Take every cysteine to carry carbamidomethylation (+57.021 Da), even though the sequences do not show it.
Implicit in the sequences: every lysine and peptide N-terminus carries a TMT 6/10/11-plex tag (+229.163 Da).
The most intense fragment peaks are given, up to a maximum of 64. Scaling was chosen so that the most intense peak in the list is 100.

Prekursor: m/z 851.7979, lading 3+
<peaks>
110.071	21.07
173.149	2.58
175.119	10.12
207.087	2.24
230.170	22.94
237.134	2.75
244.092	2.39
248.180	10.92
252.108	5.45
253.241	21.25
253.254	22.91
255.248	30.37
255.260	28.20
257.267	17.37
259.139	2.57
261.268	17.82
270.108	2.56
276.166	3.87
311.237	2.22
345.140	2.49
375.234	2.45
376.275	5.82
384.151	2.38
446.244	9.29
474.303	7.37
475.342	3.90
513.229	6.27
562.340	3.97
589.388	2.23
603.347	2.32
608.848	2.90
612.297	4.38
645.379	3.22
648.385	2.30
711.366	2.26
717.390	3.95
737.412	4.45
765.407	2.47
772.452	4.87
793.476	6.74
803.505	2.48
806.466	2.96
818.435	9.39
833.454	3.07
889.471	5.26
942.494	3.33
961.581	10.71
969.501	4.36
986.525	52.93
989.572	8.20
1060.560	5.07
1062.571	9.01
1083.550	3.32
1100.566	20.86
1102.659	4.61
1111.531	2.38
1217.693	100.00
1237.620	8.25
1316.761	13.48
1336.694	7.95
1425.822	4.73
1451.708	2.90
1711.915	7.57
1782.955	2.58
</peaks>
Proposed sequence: TDKWIDVHNPATNEVVTR
P(correct): 0.99
Error: -1.3 ppm | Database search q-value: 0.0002 | Taxon: Mytilus galloprovincialis | Neutral mass: 2552.372 Da
Assigned peaks: 110.071 immonium H | 175.119 y1 | 230.170 intact tag | 237.134 int(VH) | 244.092 int(NE) | 252.108 int(HN) | 259.139 y2-NH3 | 276.166 y2 | 345.140 int(TNE) | 375.234 y3 | 446.244 b2 | 474.303 y4 | 513.229 int(PATNE) | 603.347 y5 | 612.297 int(PATNEV) | 717.390 y6 | 772.452 int(DKWI) | 803.505 b3 | 818.435 y7 | 889.471 y8 | 961.581 a4 | 969.501 y9-NH3 | 986.525 y9 | 989.572 b4 | 1083.550 y10-NH3 | 1100.566 y10 | 1102.659 b5 | 1217.693 b6 | 1237.620 y11 | 1316.761 b7 | 1336.694 y12 | 1451.708 y13

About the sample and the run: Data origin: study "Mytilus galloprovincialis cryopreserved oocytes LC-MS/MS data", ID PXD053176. Derived from Mytilus galloprovincialis. Conditions of this sample: material: oocytes; multiplexed conditions: seawater control, DMSO 1.5 M, ethylene glycol 1.5 M, each cryoprotectant with flash freezing or monitored slow freezing; fraction: 5. The digestion used trypsin. Measurements were performed with LTQ Orbitrap Elite as the instrument.